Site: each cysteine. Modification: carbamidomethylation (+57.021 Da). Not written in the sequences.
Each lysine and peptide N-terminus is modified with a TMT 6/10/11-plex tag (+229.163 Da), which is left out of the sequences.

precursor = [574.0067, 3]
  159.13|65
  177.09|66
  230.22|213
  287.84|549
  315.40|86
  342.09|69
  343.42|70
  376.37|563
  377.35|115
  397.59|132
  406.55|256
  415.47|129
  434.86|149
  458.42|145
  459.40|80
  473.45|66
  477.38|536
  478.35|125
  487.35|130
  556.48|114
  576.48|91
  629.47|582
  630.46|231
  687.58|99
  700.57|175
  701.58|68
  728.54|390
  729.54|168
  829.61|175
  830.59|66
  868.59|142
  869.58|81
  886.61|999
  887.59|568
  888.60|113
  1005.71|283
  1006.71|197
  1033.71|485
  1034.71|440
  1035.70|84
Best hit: LDNGVTGFIPTK
Conf.: 99%
Mods: only the fixed ones; Calculated mass: 1718.9973 Da; Error: +0.6 ppm; Matched intensity: 77%; Backbone bonds with an ion: 10 of 11; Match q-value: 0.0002; Source protein: Transcription elongation factor SPT6 (SUPT6H, Q7KZ85); Location: 1232-1243; Precursor neutral mass: 1718.998 Da; Order not fixed by the main ion series: N3-G4
Explained peaks: 287.84 -> y3++ | 315.40 -> a1 | 343.42 -> b1 | 376.37 -> y1 | 377.35 -> y1 iso1 | 406.55 -> b6-H2O++ | 415.47 -> b6++ | 434.86 -> b7-H2O++ | 458.42 -> b2 | 477.38 -> y2 | 478.35 -> y2 iso1 | 556.48 -> y3-H2O | 629.47 -> b4 | 630.46 -> b4 iso1 | 687.58 -> y4 | 700.57 -> a5 | 728.54 -> b5 | 729.54 -> b5 iso1 | 829.61 -> b6 | 830.59 -> b6 iso1 | 868.59 -> b7-H2O | 869.58 -> b7-H2O iso1 | 886.61 -> b7 | 887.59 -> b7 iso1 | 1033.71 -> b8

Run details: This one is from Homo sapiens. Proteolysis: trypsin. Instrument used: Orbitrap Fusion. Fragmentation used: HCD. MS2 resolution: low (0.5 m/z tolerance).